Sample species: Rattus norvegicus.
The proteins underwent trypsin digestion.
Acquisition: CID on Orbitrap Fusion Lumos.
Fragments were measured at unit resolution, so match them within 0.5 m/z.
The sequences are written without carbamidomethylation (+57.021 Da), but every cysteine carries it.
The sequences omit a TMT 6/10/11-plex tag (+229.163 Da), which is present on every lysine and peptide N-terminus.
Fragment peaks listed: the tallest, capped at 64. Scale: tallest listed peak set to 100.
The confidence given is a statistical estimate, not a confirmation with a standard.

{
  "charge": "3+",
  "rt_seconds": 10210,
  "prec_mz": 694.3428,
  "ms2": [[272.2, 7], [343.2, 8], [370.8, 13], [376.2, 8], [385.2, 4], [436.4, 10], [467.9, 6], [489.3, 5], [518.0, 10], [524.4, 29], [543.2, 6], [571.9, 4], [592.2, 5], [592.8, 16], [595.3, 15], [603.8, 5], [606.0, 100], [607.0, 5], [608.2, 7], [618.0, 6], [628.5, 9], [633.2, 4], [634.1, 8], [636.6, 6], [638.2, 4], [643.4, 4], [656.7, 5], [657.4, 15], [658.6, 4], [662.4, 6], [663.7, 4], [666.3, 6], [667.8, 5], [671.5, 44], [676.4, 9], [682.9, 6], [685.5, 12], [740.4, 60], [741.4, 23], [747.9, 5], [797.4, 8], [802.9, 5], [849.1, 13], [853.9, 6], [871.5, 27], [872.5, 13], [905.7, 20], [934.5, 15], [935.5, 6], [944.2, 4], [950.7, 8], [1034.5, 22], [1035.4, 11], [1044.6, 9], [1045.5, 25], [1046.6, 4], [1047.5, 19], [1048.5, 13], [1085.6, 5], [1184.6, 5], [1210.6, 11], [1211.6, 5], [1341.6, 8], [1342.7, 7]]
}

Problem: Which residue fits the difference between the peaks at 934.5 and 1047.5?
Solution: Subtraction gives 113.0, which matches the residue mass of leucine or isoleucine (L/I) (113.1).

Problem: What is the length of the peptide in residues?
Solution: Residue count: 17.

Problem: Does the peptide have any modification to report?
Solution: The answer is no.

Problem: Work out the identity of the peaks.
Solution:
| m/z | ion |
|---|---|
| 606.0 | b10²⁺ |
| 740.4 | y6 |
| 671.5 | b11²⁺ |
| 524.4 | b9²⁺ |
| 871.5 | y7 |
| 741.4 | y6 isotope |
| 1034.5 | y8 |
| 905.7 | b15²⁺ |
| 1047.5 | b9 |
| 934.5 | b8 |
| 1048.5 | b9 isotope |
| 872.5 | y7 isotope |
| 370.8 | y6²⁺ |
| 849.1 | b14²⁺ |
| 1210.6 | b10 |
| 1035.4 | y8 isotope |
| 436.4 | y7²⁺ |
| 518.0 | y8²⁺ |
| 1341.6 | b11 |
| 1342.7 | b11 isotope |
| 608.2 | b4 |
| 272.2 | y2 |
| 935.5 | b8 isotope |
| 467.9 | b8²⁺ |
| 662.4 | b11-H2O²⁺ |
| 1211.6 | b10 isotope |
| 385.2 | y3 |
| 643.4 | y5 |

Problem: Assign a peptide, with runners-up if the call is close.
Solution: SGYAPDGGLYMPEELPR
Estimated confidence: high

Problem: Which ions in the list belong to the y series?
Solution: y2, y3, y5, y6, y7 and y8.

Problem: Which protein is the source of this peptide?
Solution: Threonine synthase-like 2 (Thnsl2, Q5M7T9), residues 21 to 37.

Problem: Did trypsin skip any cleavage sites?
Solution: Zero missed sites.

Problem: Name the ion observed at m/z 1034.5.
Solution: Identity of m/z 1034.5: y8 - the last 8 residues (YMPEELPR), charge 1+.